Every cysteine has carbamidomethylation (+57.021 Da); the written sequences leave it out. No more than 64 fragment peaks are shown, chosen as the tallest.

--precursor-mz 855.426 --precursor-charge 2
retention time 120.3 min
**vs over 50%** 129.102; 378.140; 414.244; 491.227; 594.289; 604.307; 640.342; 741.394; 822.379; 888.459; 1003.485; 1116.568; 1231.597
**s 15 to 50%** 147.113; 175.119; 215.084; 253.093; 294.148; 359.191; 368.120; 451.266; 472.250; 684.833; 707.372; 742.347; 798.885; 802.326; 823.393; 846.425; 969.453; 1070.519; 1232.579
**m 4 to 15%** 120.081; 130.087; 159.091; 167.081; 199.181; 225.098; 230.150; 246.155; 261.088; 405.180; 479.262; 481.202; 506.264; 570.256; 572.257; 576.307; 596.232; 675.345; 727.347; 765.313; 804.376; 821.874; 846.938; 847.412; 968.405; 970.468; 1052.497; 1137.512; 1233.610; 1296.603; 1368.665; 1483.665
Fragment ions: 175.12 is y1 +R, 246.16 is y2 +A, 414.24 is y4 +PA, 640.34 is y6 +PE, 741.39 is y7 +T, 888.46 is y8 +F, 1003.49 is y9 +D, 1116.57 is y10 +L, 1231.60 is y11 +D, 1368.67 is y12 +H, 684.83 is y12^2, 1483.67 is y13 +D, 742.35 is y13^2, 798.89 is y14^2 +L, 479.26 is b4, 594.29 is b5 +D, 707.37 is b6 +L, 1070.52 is b9 +DFT, 1296.60 is b11 +PE, 1052.50 is b9-H2O, 199.18 is a2, 451.27 is a4, 846.43 is prec-H2O^2, 225.10 is int(DH-CO), 253.09 is int(DH), 368.12 is int(DHD), 481.20 is int(LDHD), 120.08 is imm F
Candidate sequences:
#1 LLDHDLDFTPEPAAR | 99%
Modifications: none
Bond coverage: 12 of 14
Taxon: Homo sapiens
Measured neutral mass: 1708.837 Da
Residues whose order the peaks leave open: P10-E11, P12-A13

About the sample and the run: In terms of species, the sample is from Homo sapiens. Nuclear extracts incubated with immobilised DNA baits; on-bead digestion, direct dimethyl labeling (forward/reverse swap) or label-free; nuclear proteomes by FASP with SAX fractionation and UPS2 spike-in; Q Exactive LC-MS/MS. Sample details: material: peripheral blood mononuclear cell nuclear extract; treatment: none (nuclear proteome); extract: nuclear extract, FASP digest; method: label-free, SAX fractionation; fraction: SAX pH 5. MS/MS fragmentation: HCD.